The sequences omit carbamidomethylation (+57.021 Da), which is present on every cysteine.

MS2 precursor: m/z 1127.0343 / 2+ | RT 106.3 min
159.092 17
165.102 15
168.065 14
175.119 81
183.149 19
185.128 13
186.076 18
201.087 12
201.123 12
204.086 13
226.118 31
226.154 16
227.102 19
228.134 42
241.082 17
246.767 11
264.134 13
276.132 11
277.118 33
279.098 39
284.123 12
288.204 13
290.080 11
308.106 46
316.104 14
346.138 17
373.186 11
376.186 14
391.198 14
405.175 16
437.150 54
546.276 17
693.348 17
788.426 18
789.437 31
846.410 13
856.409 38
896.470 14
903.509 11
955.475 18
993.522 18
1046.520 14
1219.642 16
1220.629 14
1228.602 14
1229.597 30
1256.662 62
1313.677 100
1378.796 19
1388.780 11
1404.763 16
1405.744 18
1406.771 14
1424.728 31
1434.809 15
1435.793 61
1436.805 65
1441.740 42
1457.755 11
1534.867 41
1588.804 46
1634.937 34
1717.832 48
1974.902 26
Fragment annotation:
1313.677 → y11
175.119 → y1
1256.662 → y10
437.150 → b3
1717.832 → y14
1588.804 → y13
308.106 → b2
1441.740 → y12
1424.728 → y12-NH3
159.092 → Imm-W
405.175 → int EFQ
1046.520 → y8
376.186 → int VEF
846.410 → y6
ID: FCEVEFQGPLSIQEEWVR
Reliability: 99%
Other contenders: none in contention
Mods: only the fixed ones
Formula: C102H149N25O31S
Theoretical neutral mass: 2252.0572 Da
Share of listed intensity explained: 36%
Bonds covered: 10 of 17
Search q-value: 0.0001
Protein match: Protein Wiz (WIZ, O95785)
Protein positions: 1600-1617

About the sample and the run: Sampled organism(s): Homo sapiens. Protease: trypsin. Acquisition: HCD on Q Exactive.